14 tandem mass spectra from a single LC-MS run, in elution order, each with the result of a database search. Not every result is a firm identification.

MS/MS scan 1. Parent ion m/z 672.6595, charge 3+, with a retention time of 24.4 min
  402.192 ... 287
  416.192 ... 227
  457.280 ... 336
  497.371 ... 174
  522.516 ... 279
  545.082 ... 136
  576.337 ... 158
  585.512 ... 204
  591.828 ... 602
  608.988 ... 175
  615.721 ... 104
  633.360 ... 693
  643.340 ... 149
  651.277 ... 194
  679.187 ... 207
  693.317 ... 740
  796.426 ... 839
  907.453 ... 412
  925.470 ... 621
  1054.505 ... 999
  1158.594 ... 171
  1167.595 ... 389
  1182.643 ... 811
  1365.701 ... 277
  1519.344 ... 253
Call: SSSNKM(ox)PTLEEYGTNLTK, highly likely
Modified residues: oxidation on M6 | Monoisotopic mass: 2014.9517 Da | Cleavages seen: 7 of 17 | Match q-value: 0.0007 | Precursor neutral mass: 2014.957 Da | Residues the ladder does not order: S1-M6, P7-T8, T14-K18
Annotation:
  402.192 ... 287 <?>
  416.192 ... 227 <b8-H2O^2+>
  457.280 ... 336 <y4-H2O>
  497.371 ... 174 <?>
  522.516 ... 279 <?>
  545.082 ... 136 <?>
  576.337 ... 158 <y5>
  585.512 ... 204 <?>
  591.828 ... 602 <?>
  608.988 ... 175 <?>
  615.721 ... 104 <?>
  633.360 ... 693 <y6>
  643.340 ... 149 <?>
  651.277 ... 194 <b6>
  679.187 ... 207 <?>
  693.317 ... 740 <?>
  796.426 ... 839 <y7>
  907.453 ... 412 <y8-H2O>
  925.470 ... 621 <y8>
  1054.505 ... 999 <y9>
  1158.594 ... 171 <?>
  1167.595 ... 389 <y10>
  1182.643 ... 811 <?>
  1365.701 ... 277 <y12>
  1519.344 ... 253 <?>

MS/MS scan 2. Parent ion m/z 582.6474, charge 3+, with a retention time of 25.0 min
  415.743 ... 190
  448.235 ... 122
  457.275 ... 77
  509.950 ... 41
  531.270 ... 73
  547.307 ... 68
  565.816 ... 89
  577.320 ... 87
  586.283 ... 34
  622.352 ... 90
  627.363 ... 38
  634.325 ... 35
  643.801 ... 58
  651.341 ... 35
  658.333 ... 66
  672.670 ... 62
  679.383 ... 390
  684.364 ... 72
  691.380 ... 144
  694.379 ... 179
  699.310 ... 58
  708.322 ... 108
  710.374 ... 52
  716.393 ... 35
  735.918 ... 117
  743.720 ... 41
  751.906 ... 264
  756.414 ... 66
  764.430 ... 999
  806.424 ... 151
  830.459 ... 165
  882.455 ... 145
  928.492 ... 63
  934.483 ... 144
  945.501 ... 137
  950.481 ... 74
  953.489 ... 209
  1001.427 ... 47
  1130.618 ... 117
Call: SMGINLK(cam)DARVEVEK, more likely than not
Precursor neutral mass: 1744.920 Da
Annotation:
  415.743 ... 190 <y7^2+>
  448.235 ... 122 <?>
  457.275 ... 77 <?>
  509.950 ... 41 <?>
  531.270 ... 73 <?>
  547.307 ... 68 <?>
  565.816 ... 89 <y9^2+>
  577.320 ... 87 <?>
  586.283 ... 34 <?>
  622.352 ... 90 <y10^2+>
  627.363 ... 38 <?>
  634.325 ... 35 <?>
  643.801 ... 58 <?>
  651.341 ... 35 <?>
  658.333 ... 66 <?>
  672.670 ... 62 <?>
  679.383 ... 390 <y11^2+>
  684.364 ... 72 <?>
  691.380 ... 144 <?>
  694.379 ... 179 <?>
  699.310 ... 58 <?>
  708.322 ... 108 <?>
  710.374 ... 52 <?>
  716.393 ... 35 <?>
  735.918 ... 117 <y12^2+>
  743.720 ... 41 <?>
  751.906 ... 264 <?>
  756.414 ... 66 <?>
  764.430 ... 999 <y13^2+>
  806.424 ... 151 <?>
  830.459 ... 165 <y7>
  882.455 ... 145 <?>
  928.492 ... 63 <y8-NH3>
  934.483 ... 144 <?>
  945.501 ... 137 <y8>
  950.481 ... 74 <?>
  953.489 ... 209 <?>
  1001.427 ... 47 <?>
  1130.618 ... 117 <y9>

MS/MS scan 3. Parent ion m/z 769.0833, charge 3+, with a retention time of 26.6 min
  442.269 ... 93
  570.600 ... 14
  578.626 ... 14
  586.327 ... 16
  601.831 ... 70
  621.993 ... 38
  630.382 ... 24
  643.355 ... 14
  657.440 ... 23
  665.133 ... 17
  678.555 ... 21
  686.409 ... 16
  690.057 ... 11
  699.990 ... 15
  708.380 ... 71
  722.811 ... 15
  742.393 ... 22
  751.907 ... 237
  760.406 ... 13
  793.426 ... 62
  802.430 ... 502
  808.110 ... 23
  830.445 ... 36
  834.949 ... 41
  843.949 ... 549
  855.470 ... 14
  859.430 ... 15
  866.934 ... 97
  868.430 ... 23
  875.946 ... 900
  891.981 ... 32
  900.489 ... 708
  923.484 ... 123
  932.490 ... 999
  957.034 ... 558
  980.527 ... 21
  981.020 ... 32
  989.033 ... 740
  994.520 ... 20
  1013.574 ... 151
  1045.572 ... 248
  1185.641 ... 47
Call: NTLLIM(ox)TSNVGSSVIEK(cam)GGRR, less likely
Precursor neutral mass: 2304.228 Da
Annotation:
  442.269 ... 93 <b4>
  570.600 ... 14 <?>
  578.626 ... 14 <?>
  586.327 ... 16 <?>
  601.831 ... 70 <y11^2+>
  621.993 ... 38 <?>
  630.382 ... 24 <y5>
  643.355 ... 14 <?>
  657.440 ... 23 <?>
  665.133 ... 17 <?>
  678.555 ... 21 <?>
  686.409 ... 16 <?>
  690.057 ... 11 <?>
  699.990 ... 15 <?>
  708.380 ... 71 <y13^2+>
  722.811 ... 15 <?>
  742.393 ... 22 <y6-NH3>
  751.907 ... 237 <y14^2+>
  760.406 ... 13 <?>
  793.426 ... 62 <y15-H2O^2+>
  802.430 ... 502 <y15^2+>
  808.110 ... 23 <?>
  830.445 ... 36 <?>
  834.949 ... 41 <?>
  843.949 ... 549 <y16-CH4SO^2+>
  855.470 ... 14 <y7-NH3>
  859.430 ... 15 <?>
  866.934 ... 97 <y16-H2O^2+>
  868.430 ... 23 <?>
  875.946 ... 900 <y16^2+>
  891.981 ... 32 <?>
  900.489 ... 708 <y17-CH4SO^2+>
  923.484 ... 123 <y17-H2O^2+>
  932.490 ... 999 <y17^2+>
  957.034 ... 558 <y18-CH4SO^2+>
  980.527 ... 21 <y18-NH3^2+>
  981.020 ... 32 <y18-NH3^2+ isotope>
  989.033 ... 740 <y18^2+>
  994.520 ... 20 <?>
  1013.574 ... 151 <y19-CH4SO^2+>
  1045.572 ... 248 <y19^2+>
  1185.641 ... 47 <y11-NH3>

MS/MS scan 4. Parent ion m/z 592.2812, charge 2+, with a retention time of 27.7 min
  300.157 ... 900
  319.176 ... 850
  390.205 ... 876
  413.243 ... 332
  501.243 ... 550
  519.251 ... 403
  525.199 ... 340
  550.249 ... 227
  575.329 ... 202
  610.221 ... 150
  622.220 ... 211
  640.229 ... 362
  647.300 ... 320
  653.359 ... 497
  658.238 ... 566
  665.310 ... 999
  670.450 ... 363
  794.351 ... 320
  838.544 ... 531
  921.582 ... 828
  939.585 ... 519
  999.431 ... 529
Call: AIDLIDEAGSR, carrying an aluminium ion in place of three protons (+23.958 Da) at an undetermined site, highly likely
Precursor neutral mass: 1182.548 Da
Annotation:
  300.157 ... 900 <b3>
  319.176 ... 850 <y3>
  390.205 ... 876 <y4>
  413.243 ... 332 <b4>
  501.243 ... 550 <y5-H2O>
  519.251 ... 403 <y5>
  525.199 ... 340 <?>
  550.249 ... 227 <?>
  575.329 ... 202 <?>
  610.221 ... 150 <?>
  622.220 ... 211 <?>
  640.229 ... 362 <y6-H2O>
  647.300 ... 320 <b6-H2O>
  653.359 ... 497 <?>
  658.238 ... 566 <y6>
  665.310 ... 999 <b6>
  670.450 ... 363 <?>
  794.351 ... 320 <b7>
  838.544 ... 531 <?>
  921.582 ... 828 <?>
  939.585 ... 519 <?>
  999.431 ... 529 <y9>

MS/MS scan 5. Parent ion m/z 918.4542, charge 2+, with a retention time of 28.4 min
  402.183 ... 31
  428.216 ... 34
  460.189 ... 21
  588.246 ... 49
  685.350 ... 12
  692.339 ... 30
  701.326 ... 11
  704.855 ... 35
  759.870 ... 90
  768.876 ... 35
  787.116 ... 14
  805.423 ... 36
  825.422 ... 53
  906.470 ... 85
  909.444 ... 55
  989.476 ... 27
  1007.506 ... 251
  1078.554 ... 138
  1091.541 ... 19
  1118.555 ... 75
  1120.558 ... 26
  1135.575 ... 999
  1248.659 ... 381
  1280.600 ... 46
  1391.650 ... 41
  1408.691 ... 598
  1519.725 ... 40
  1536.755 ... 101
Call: GELQC(cam)IGATTLD(-h2o)EYRK, less likely; GELQC(cam)IGATTID(-h2o)EYRK, less likely; GELQC(cam)IGATTLDE(-h2o)YRK, less likely
Precursor neutral mass: 1834.894 Da
Annotation, assuming the first:
  402.183 ... 31 <int(LQC(cam))>
  428.216 ... 34 <b4>
  460.189 ... 21 <?>
  588.246 ... 49 <b5>
  685.350 ... 12 <?>
  692.339 ... 30 <y5>
  701.326 ... 11 <b6>
  704.855 ... 35 <y12^2+>
  759.870 ... 90 <y13-H2O^2+>
  768.876 ... 35 <y13^2+>
  787.116 ... 14 <?>
  805.423 ... 36 <y6>
  825.422 ... 53 <y14^2+>
  906.470 ... 85 <y7>
  909.444 ... 55 <precursor-H2O^2+>
  989.476 ... 27 <?>
  1007.506 ... 251 <?>
  1078.554 ... 138 <y9>
  1091.541 ... 19 <?>
  1118.555 ... 75 <y10-NH3>
  1120.558 ... 26 <?>
  1135.575 ... 999 <y10>
  1248.659 ... 381 <y11>
  1280.600 ... 46 <?>
  1391.650 ... 41 <?>
  1408.691 ... 598 <y12>
  1519.725 ... 40 <y13-NH3>
  1536.755 ... 101 <y13>

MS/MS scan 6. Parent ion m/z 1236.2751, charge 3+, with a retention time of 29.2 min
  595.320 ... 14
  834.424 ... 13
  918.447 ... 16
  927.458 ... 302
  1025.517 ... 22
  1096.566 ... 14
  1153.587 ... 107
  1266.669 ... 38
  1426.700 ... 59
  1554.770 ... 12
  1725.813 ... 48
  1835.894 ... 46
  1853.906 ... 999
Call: NGSHM(ox)SSTEEKWMIGIMASATVVKFLLMLYC(cam)R, less likely; ASFMFM(ox)GQPSVVSQLVGASPGYVGYGDGGKLTEVVR, less likely; ASFM(ox)FMGQPSVVSQLVGASPGYVGYGDGGKLTEVVR, less likely
Precursor neutral mass: 3705.803 Da
Annotation, assuming the first:
  595.320 ... 14 <?>
  834.424 ... 13 <?>
  918.447 ... 16 <?>
  927.458 ... 302 <?>
  1025.517 ... 22 <?>
  1096.566 ... 14 <?>
  1153.587 ... 107 <?>
  1266.669 ... 38 <?>
  1426.700 ... 59 <b26^2+>
  1554.770 ... 12 <?>
  1725.813 ... 48 <?>
  1835.894 ... 46 <?>
  1853.906 ... 999 <precursor^2+>

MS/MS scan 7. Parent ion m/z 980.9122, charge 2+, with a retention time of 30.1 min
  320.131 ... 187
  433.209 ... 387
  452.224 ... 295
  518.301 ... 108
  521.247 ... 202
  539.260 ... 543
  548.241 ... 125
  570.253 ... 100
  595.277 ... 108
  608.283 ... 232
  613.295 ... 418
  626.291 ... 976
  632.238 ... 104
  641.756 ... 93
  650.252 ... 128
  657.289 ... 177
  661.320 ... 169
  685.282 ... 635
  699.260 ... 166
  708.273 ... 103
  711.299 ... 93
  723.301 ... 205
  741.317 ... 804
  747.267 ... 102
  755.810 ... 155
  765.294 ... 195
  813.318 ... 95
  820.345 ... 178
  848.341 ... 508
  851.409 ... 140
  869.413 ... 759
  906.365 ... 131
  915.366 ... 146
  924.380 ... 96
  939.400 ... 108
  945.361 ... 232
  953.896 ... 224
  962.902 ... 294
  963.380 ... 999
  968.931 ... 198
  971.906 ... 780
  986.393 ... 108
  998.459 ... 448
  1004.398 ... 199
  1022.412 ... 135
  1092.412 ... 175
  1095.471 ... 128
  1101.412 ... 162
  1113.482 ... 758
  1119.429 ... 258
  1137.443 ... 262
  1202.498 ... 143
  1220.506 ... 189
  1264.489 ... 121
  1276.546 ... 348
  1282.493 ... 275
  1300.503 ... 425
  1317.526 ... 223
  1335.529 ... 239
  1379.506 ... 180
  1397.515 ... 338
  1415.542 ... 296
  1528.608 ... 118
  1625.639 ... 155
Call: IGFDLDYDEKDSSYNR with an aluminium ion in place of three protons (+23.958 Da); the site is not settled, highly likely
Precursor neutral mass: 1959.810 Da
Annotation:
  320.131 ... 187 <?>
  433.209 ... 387 <b4>
  452.224 ... 295 <y3>
  518.301 ... 108 <?>
  521.247 ... 202 <y4-H2O>
  539.260 ... 543 <y4>
  548.241 ... 125 <y9-H2O^2+>
  570.253 ... 100 <?>
  595.277 ... 108 <?>
  608.283 ... 232 <y5-H2O>
  613.295 ... 418 <?>
  626.291 ... 976 <y5>
  632.238 ... 104 <?>
  641.756 ... 93 <?>
  650.252 ... 128 <?>
  657.289 ... 177 <?>
  661.320 ... 169 <?>
  685.282 ... 635 <b6>
  699.260 ... 166 <y11-H2O^2+>
  708.273 ... 103 <y11^2+>
  711.299 ... 93 <?>
  723.301 ... 205 <y6-H2O>
  741.317 ... 804 <y6>
  747.267 ... 102 <?>
  755.810 ... 155 <y12-H2O^2+>
  765.294 ... 195 <?>
  813.318 ... 95 <y13-H2O^2+>
  820.345 ... 178 <a7>
  848.341 ... 508 <b7>
  851.409 ... 140 <y7-H2O>
  869.413 ... 759 <y7>
  906.365 ... 131 <?>
  915.366 ... 146 <y15-H2O^2+>
  924.380 ... 96 <y15^2+>
  939.400 ... 108 <?>
  945.361 ... 232 <b8-H2O>
  953.896 ... 224 <?>
  962.902 ... 294 <?>
  963.380 ... 999 <b8>
  968.931 ... 198 <?>
  971.906 ... 780 <precursor-H2O^2+>
  986.393 ... 108 <?>
  998.459 ... 448 <y8>
  1004.398 ... 199 <?>
  1022.412 ... 135 <?>
  1092.412 ... 175 <b9>
  1095.471 ... 128 <y9-H2O>
  1101.412 ... 162 <?>
  1113.482 ... 758 <y9>
  1119.429 ... 258 <?>
  1137.443 ... 262 <?>
  1202.498 ... 143 <b10-H2O>
  1220.506 ... 189 <b10>
  1264.489 ... 121 <?>
  1276.546 ... 348 <y10>
  1282.493 ... 275 <?>
  1300.503 ... 425 <?>
  1317.526 ... 223 <b11-H2O>
  1335.529 ... 239 <b11>
  1379.506 ... 180 <?>
  1397.515 ... 338 <y11-H2O>
  1415.542 ... 296 <y11>
  1528.608 ... 118 <y12>
  1625.639 ... 155 <y13-H2O>

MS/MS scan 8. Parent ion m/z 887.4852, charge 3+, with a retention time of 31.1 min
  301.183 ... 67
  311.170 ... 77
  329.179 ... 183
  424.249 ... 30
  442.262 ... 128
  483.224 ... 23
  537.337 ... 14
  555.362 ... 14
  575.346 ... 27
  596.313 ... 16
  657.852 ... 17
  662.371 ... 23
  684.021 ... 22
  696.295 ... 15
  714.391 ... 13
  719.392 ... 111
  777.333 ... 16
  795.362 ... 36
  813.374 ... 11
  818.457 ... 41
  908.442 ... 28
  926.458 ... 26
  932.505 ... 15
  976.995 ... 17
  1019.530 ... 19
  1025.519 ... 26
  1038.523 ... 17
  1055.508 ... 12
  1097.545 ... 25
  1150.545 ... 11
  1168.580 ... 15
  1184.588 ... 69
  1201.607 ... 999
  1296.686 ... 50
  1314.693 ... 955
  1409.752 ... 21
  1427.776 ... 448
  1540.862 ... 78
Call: IESLLEKC(cam)DILLLGGGMIFTFYK, about even
Precursor neutral mass: 2659.434 Da
Annotation:
  301.183 ... 67 <?>
  311.170 ... 77 <?>
  329.179 ... 183 <?>
  424.249 ... 30 <?>
  442.262 ... 128 <?>
  483.224 ... 23 <?>
  537.337 ... 14 <?>
  555.362 ... 14 <?>
  575.346 ... 27 <?>
  596.313 ... 16 <?>
  657.852 ... 17 <b11^2+>
  662.371 ... 23 <?>
  684.021 ... 22 <?>
  696.295 ... 15 <?>
  714.391 ... 13 <b12^2+>
  719.392 ... 111 <?>
  777.333 ... 16 <?>
  795.362 ... 36 <?>
  813.374 ... 11 <?>
  818.457 ... 41 <?>
  908.442 ... 28 <?>
  926.458 ... 26 <?>
  932.505 ... 15 <?>
  976.995 ... 17 <?>
  1019.530 ... 19 <?>
  1025.519 ... 26 <?>
  1038.523 ... 17 <?>
  1055.508 ... 12 <?>
  1097.545 ... 25 <?>
  1150.545 ... 11 <?>
  1168.580 ... 15 <?>
  1184.588 ... 69 <b10-NH3>
  1201.607 ... 999 <b10>
  1296.686 ... 50 <b11-H2O>
  1314.693 ... 955 <b11>
  1409.752 ... 21 <?>
  1427.776 ... 448 <b12>
  1540.862 ... 78 <b13>

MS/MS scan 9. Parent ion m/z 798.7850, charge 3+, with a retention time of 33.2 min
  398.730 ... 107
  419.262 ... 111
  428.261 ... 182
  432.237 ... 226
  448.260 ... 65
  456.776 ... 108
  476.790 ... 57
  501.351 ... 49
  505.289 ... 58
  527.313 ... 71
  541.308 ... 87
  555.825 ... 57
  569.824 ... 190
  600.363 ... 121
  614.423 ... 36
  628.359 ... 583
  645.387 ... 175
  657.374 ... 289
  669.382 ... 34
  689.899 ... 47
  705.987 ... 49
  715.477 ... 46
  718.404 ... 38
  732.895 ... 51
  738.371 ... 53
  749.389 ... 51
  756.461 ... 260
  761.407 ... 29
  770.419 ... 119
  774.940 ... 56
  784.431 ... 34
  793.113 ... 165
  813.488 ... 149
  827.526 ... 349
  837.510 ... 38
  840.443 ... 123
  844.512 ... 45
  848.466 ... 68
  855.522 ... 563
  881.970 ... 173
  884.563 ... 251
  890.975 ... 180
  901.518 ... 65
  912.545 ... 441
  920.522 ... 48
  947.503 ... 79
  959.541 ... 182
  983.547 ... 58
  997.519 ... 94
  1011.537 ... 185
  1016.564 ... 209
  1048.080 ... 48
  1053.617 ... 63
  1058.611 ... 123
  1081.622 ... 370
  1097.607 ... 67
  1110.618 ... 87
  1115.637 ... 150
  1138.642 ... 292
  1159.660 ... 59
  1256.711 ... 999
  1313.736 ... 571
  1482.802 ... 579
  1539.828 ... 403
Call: RFQPVKVPE(cam)PTVDETIQILK, about even; RFQPVKVPEPTVD(cam)ETIQILK, less likely
Precursor neutral mass: 2393.333 Da
Annotation, assuming the first:
  398.730 ... 107 <?>
  419.262 ... 111 <b7-H2O^2+>
  428.261 ... 182 <b7^2+>
  432.237 ... 226 <b3>
  448.260 ... 65 <?>
  456.776 ... 108 <?>
  476.790 ... 57 <b8^2+>
  501.351 ... 49 <?>
  505.289 ... 58 <?>
  527.313 ... 71 <?>
  541.308 ... 87 <?>
  555.825 ... 57 <?>
  569.824 ... 190 <b9^2+>
  600.363 ... 121 <a5>
  614.423 ... 36 <y5>
  628.359 ... 583 <b5>
  645.387 ... 175 <?>
  657.374 ... 289 <?>
  669.382 ... 34 <?>
  689.899 ... 47 <?>
  705.987 ... 49 <?>
  715.477 ... 46 <y6>
  718.404 ... 38 <b12^2+>
  732.895 ... 51 <?>
  738.371 ... 53 <?>
  749.389 ... 51 <?>
  756.461 ... 260 <b6>
  761.407 ... 29 <y13-H2O^2+>
  770.419 ... 119 <y13^2+>
  774.940 ... 56 <?>
  784.431 ... 34 <?>
  793.113 ... 165 <precursor-NH3^3+>
  813.488 ... 149 <?>
  827.526 ... 349 <a7>
  837.510 ... 38 <b7-H2O>
  840.443 ... 123 <b14^2+>
  844.512 ... 45 <y7>
  848.466 ... 68 <?>
  855.522 ... 563 <b7>
  881.970 ... 173 <b15-H2O^2+>
  884.563 ... 251 <?>
  890.975 ... 180 <b15^2+>
  901.518 ... 65 <?>
  912.545 ... 441 <?>
  920.522 ... 48 <?>
  947.503 ... 79 <b16^2+>
  959.541 ... 182 <y8>
  983.547 ... 58 <?>
  997.519 ... 94 <?>
  1011.537 ... 185 <b17^2+>
  1016.564 ... 209 <?>
  1048.080 ... 48 <?>
  1053.617 ... 63 <?>
  1058.611 ... 123 <y9>
  1081.622 ... 370 <?>
  1097.607 ... 67 <?>
  1110.618 ... 87 <y19-H2O^2+>
  1115.637 ... 150 <?>
  1138.642 ... 292 <b9>
  1159.660 ... 59 <y10>
  1256.711 ... 999 <y11>
  1313.736 ... 571 <?>
  1482.802 ... 579 <?>
  1539.828 ... 403 <y13>

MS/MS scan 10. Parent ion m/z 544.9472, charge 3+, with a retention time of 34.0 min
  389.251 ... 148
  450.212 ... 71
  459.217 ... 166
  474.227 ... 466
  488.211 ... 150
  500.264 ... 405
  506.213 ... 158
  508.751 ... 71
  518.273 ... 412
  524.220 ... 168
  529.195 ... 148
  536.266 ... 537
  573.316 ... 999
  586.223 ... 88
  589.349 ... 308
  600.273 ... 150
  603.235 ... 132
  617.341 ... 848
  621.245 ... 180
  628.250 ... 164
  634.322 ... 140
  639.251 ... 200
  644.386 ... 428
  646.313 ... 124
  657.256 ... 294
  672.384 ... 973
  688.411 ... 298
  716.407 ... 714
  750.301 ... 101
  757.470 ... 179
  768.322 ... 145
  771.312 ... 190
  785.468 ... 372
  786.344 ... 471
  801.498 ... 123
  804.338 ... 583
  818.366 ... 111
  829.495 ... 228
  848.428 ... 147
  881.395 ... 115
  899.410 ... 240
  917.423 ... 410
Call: RPYTVVLFDEIEK with an aluminium ion in place of three protons (+23.958 Da) (unlocalised), about even
Precursor neutral mass: 1631.820 Da
Annotation:
  389.251 ... 148 <?>
  450.212 ... 71 <y7-H2O^2+>
  459.217 ... 166 <y7^2+>
  474.227 ... 466 <?>
  488.211 ... 150 <?>
  500.264 ... 405 <b4-H2O>
  506.213 ... 158 <?>
  508.751 ... 71 <y8^2+>
  518.273 ... 412 <b4>
  524.220 ... 168 <?>
  529.195 ... 148 <?>
  536.266 ... 537 <?>
  573.316 ... 999 <?>
  586.223 ... 88 <?>
  589.349 ... 308 <a5>
  600.273 ... 150 <?>
  603.235 ... 132 <?>
  617.341 ... 848 <b5>
  621.245 ... 180 <?>
  628.250 ... 164 <?>
  634.322 ... 140 <?>
  639.251 ... 200 <y5-H2O>
  644.386 ... 428 <?>
  646.313 ... 124 <?>
  657.256 ... 294 <?>
  672.384 ... 973 <?>
  688.411 ... 298 <a6>
  716.407 ... 714 <b6>
  750.301 ... 101 <?>
  757.470 ... 179 <?>
  768.322 ... 145 <?>
  771.312 ... 190 <?>
  785.468 ... 372 <?>
  786.344 ... 471 <?>
  801.498 ... 123 <a7>
  804.338 ... 583 <y6>
  818.366 ... 111 <?>
  829.495 ... 228 <b7>
  848.428 ... 147 <?>
  881.395 ... 115 <?>
  899.410 ... 240 <y7-H2O>
  917.423 ... 410 <y7>

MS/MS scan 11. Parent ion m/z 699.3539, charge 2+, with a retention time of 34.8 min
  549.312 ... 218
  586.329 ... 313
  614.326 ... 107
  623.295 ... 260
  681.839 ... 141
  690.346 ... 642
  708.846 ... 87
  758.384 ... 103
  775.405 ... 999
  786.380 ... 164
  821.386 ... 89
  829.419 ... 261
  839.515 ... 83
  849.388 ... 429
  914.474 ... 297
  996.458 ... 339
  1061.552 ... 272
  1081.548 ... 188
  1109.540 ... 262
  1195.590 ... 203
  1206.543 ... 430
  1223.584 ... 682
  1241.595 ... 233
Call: (fo)-QYFRPEFLNR, highly likely
Modified residues: formylation on the N-terminus | Monoisotopic mass: 1396.6888 Da | Cleavages seen: 5 of 9 | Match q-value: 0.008 | Precursor neutral mass: 1396.693 Da | Residues the ladder does not order: Q1-R4, P5-E6
Annotation:
  549.312 ... 218 <y4>
  586.329 ... 313 <?>
  614.326 ... 107 <?>
  623.295 ... 260 <b4>
  681.839 ... 141 <?>
  690.346 ... 642 <precursor-H2O^2+>
  708.846 ... 87 <?>
  758.384 ... 103 <y6-NH3>
  775.405 ... 999 <y6>
  786.380 ... 164 <?>
  821.386 ... 89 <?>
  829.419 ... 261 <?>
  839.515 ... 83 <?>
  849.388 ... 429 <b6>
  914.474 ... 297 <y7-NH3>
  996.458 ... 339 <b7>
  1061.552 ... 272 <y8-NH3>
  1081.548 ... 188 <a8>
  1109.540 ... 262 <b8>
  1195.590 ... 203 <a9>
  1206.543 ... 430 <b9-NH3>
  1223.584 ... 682 <b9>
  1241.595 ... 233 <?>

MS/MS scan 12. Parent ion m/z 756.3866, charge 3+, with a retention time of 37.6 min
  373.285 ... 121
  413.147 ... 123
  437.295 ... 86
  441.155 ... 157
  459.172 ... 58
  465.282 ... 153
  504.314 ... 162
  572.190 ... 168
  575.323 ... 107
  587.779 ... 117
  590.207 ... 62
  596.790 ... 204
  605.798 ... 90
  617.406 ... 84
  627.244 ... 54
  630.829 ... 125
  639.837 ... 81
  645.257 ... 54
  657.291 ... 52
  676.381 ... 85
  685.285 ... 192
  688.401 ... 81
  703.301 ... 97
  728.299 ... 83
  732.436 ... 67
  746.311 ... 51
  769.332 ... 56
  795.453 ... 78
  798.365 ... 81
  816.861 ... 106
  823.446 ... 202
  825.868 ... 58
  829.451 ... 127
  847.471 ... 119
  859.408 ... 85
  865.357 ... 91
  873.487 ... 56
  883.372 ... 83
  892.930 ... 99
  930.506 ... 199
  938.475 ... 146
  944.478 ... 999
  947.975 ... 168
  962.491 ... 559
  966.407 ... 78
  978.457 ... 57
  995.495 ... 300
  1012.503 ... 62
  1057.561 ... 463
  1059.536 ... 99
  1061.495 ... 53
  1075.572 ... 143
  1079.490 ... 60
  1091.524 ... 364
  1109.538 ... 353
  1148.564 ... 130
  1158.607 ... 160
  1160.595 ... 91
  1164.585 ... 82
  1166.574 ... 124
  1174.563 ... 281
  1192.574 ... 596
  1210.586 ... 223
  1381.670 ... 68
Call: none found
Precursor neutral mass: 2266.138 Da

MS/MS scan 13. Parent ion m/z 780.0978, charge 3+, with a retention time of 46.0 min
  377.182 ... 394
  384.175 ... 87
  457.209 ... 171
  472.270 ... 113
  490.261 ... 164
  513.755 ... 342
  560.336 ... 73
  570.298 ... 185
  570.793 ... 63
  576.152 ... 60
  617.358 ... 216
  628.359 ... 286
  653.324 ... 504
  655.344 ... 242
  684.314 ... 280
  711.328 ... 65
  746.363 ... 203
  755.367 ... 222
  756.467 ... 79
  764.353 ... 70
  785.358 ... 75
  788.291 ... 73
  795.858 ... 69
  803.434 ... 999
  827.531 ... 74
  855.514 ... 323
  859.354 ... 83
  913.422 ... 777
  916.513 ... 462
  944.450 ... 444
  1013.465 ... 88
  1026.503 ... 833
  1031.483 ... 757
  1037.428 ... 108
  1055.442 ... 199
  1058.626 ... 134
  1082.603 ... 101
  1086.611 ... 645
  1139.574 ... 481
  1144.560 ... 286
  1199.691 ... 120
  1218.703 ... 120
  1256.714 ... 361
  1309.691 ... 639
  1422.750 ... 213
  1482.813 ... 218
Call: HNFVGTEQILLGLIGEGTGIAAK, highly likely
Modified residues: none | Monoisotopic mass: 2337.2692 Da | Cleavages seen: 10 of 22 | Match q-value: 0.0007 | Precursor neutral mass: 2337.272 Da | Residues the ladder does not order: H1-E7, G15-E16, T18-K23
Annotation:
  377.182 ... 394 <?>
  384.175 ... 87 <b7-H2O^2+>
  457.209 ... 171 <b8^2+>
  472.270 ... 113 <?>
  490.261 ... 164 <?>
  513.755 ... 342 <b9^2+>
  560.336 ... 73 <y6>
  570.298 ... 185 <b10^2+>
  570.793 ... 63 <?>
  576.152 ... 60 <?>
  617.358 ... 216 <y7>
  628.359 ... 286 <?>
  653.324 ... 504 <?>
  655.344 ... 242 <b12^2+>
  684.314 ... 280 <?>
  711.328 ... 65 <?>
  746.363 ... 203 <?>
  755.367 ... 222 <?>
  756.467 ... 79 <?>
  764.353 ... 70 <?>
  785.358 ... 75 <b7>
  788.291 ... 73 <?>
  795.858 ... 69 <?>
  803.434 ... 999 <y9>
  827.531 ... 74 <?>
  855.514 ... 323 <?>
  859.354 ... 83 <?>
  913.422 ... 777 <b8>
  916.513 ... 462 <y10>
  944.450 ... 444 <?>
  1013.465 ... 88 <?>
  1026.503 ... 833 <b9>
  1031.483 ... 757 <?>
  1037.428 ... 108 <?>
  1055.442 ... 199 <?>
  1058.626 ... 134 <?>
  1082.603 ... 101 <?>
  1086.611 ... 645 <y12>
  1139.574 ... 481 <b10>
  1144.560 ... 286 <?>
  1199.691 ... 120 <y13>
  1218.703 ... 120 <?>
  1256.714 ... 361 <?>
  1309.691 ... 639 <b12>
  1422.750 ... 213 <b13>
  1482.813 ... 218 <?>

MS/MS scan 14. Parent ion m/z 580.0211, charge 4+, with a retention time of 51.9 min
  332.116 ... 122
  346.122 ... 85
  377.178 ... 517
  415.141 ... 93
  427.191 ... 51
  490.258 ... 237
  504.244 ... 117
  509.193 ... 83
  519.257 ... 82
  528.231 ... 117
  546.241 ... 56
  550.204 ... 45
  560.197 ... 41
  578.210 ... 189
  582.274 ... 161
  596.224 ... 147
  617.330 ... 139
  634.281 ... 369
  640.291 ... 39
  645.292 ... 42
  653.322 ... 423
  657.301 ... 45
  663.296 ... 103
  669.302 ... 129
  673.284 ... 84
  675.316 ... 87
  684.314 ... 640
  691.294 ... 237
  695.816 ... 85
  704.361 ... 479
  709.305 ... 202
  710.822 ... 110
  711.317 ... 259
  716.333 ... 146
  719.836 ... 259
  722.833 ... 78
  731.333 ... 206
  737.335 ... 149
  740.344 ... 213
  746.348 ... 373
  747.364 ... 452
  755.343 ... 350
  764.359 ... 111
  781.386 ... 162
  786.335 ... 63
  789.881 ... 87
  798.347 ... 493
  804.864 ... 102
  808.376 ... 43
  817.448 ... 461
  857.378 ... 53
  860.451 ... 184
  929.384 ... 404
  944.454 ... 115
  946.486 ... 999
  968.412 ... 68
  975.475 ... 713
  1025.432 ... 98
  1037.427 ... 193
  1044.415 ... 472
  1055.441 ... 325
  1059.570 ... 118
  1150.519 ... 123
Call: none found
Precursor neutral mass: 2316.055 Da

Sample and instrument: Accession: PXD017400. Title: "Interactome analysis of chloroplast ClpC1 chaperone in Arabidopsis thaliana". The biological source of the sample is Arabidopsis thaliana. Strep-Tactin XT affinity purification, SDS-PAGE, 6 gel slices per lane, in-gel trypsin digestion, nanoLC C18 100 min gradient, Q Exactive data-dependent MS/MS. Sample conditions: material: rosette leaf, StrepTactin affinity eluate. Protease: trypsin. For these measurements the instrument was Q Exactive.